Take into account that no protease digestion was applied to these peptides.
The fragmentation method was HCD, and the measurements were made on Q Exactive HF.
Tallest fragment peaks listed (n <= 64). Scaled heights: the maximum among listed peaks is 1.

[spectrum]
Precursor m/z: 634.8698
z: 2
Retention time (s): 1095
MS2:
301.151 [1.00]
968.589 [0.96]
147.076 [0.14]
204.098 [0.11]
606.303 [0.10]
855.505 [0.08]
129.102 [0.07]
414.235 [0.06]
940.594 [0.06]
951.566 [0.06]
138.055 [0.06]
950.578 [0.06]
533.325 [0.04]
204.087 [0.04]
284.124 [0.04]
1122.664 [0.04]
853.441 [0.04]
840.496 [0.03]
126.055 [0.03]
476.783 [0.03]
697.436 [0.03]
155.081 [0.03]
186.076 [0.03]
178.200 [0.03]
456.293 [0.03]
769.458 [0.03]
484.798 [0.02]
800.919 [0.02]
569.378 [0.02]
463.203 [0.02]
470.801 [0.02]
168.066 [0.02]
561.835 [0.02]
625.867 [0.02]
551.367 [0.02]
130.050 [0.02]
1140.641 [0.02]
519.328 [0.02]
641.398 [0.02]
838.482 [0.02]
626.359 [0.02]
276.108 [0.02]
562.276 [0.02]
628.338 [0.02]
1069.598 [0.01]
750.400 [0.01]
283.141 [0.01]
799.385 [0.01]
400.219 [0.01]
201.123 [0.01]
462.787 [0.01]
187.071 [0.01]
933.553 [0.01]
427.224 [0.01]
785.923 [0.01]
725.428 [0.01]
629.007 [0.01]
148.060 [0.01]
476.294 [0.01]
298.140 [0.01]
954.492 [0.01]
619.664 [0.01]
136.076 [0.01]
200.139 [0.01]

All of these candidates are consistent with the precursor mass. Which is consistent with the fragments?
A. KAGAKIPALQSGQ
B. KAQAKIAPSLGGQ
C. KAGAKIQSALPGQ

C. Counting the matched b and y ions gives 10 for A, 8 for B and 16 for C.

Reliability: 99%
Fragment annotation: y1-NH3 at 130.05, y1 at 147.08, int PG at 155.08, y2-NH3 at 187.07, b2 at 200.14, y2 at 204.10, y3-H2O at 283.14, y3-NH3 at 284.12, y3 at 301.15, int IQSA at 400.22, y4 at 414.24, b5 at 456.29, b10²⁺ at 484.80, b11²⁺ at 533.33, b6-H2O at 551.37, b12²⁺ at 561.84, b6 at 569.38, precursor-H2O²⁺ at 625.87, precursor-NH3²⁺ at 626.36, b7 at 697.44, b9-NH3 at 838.48, b9 at 855.51, a10 at 940.59, b10-H2O at 950.58, b10-NH3 at 951.57, b10 at 968.59, y11 at 1069.60, b12 at 1122.66, y12 at 1140.64